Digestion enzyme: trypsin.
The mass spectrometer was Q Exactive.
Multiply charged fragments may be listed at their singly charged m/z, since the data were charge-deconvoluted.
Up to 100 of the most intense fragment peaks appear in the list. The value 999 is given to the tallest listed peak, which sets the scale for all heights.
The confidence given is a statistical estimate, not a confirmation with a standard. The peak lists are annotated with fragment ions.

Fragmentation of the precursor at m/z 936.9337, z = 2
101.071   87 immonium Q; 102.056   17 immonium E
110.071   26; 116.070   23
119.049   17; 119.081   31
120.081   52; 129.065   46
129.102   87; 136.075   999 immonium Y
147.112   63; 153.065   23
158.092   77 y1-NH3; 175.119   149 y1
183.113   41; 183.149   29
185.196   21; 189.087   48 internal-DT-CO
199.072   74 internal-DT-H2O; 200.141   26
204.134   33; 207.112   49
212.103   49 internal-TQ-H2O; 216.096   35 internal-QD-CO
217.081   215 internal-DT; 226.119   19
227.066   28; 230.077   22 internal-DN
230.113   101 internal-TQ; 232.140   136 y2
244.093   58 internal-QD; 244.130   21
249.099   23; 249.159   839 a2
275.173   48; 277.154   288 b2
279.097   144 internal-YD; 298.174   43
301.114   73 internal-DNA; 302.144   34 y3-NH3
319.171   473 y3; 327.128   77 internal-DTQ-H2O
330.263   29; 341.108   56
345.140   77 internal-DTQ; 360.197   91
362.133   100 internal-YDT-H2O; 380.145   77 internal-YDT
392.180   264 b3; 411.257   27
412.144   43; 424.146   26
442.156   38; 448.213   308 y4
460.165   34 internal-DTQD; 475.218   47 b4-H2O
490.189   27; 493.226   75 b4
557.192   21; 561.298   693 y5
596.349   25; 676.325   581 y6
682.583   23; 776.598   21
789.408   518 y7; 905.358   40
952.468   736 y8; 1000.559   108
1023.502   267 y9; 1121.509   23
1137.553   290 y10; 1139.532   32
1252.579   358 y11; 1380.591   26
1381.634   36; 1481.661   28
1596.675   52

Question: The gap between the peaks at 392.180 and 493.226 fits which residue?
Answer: The residue matching the gap of 101.046 is threonine (T), residue mass 101.048.

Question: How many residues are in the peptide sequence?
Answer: 16 residues.

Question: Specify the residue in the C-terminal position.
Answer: It is arginine (R).

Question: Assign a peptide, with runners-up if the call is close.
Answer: LYDTQDNAYLDLESGR [99%]

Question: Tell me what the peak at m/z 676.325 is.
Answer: m/z 676.325 is identified as y6, representing the last 6 residues (DLESGR), charge 1+.

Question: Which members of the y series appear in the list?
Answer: y1, y2, y3, y4, y5, y6, y7, y8, y9, y10 and y11.